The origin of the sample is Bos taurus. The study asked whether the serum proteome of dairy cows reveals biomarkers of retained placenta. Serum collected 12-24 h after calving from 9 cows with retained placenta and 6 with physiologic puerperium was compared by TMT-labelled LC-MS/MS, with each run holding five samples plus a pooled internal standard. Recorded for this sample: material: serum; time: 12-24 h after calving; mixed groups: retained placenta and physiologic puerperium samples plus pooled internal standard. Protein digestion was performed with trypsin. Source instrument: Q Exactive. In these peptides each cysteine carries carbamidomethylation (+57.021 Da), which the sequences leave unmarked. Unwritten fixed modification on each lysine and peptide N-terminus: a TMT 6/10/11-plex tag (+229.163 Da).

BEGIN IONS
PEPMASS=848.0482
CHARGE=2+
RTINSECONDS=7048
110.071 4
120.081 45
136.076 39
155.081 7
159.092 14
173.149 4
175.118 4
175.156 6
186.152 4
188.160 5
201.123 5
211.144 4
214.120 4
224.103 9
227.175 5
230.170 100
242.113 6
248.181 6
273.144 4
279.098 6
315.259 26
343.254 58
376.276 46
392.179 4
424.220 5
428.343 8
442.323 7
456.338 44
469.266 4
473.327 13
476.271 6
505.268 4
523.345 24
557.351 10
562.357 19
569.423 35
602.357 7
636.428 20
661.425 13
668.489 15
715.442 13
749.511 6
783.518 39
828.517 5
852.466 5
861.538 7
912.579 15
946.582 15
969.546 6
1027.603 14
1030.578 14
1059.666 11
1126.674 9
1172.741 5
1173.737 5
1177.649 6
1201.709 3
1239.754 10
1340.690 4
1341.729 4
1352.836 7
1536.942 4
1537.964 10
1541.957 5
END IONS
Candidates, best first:
#1 LILVDYILFK, probability 0.99
Calculated monoisotopic mass: 1694.0788 Da; Precursor error: +1.8 ppm; Explained intensity: 71%; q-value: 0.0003; Protein: SERPINA10 protein (SERPINA10, A5PJ69); Protein's organism: Bos taurus; Residues the ladder does not order: none
Annotated peaks: 120.08 -> imm. F, 136.08 -> imm. Y, 227.18 -> int. IL, 230.17 -> tag ion, 279.10 -> int. DY, 315.26 -> a(1)+, 343.25 -> b(1)+, 376.28 -> y(1)+, 392.18 -> int. DYI, 428.34 -> a(2)+, 456.34 -> b(2)+, 505.27 -> int. DYIL, 523.35 -> y(2)+, 569.42 -> b(3)+, 636.43 -> y(3)+, 668.49 -> b(4)+, 749.51 -> y(4)+, 783.52 -> b(5)+, 912.58 -> y(5)+, 946.58 -> b(6)+, 1027.60 -> y(6)+, 1059.67 -> b(7)+, 1126.67 -> y(7)+, 1172.74 -> b(8)+, 1173.74 -> b(8)+ isotope, 1239.75 -> y(8)+, 1352.84 -> y(9)+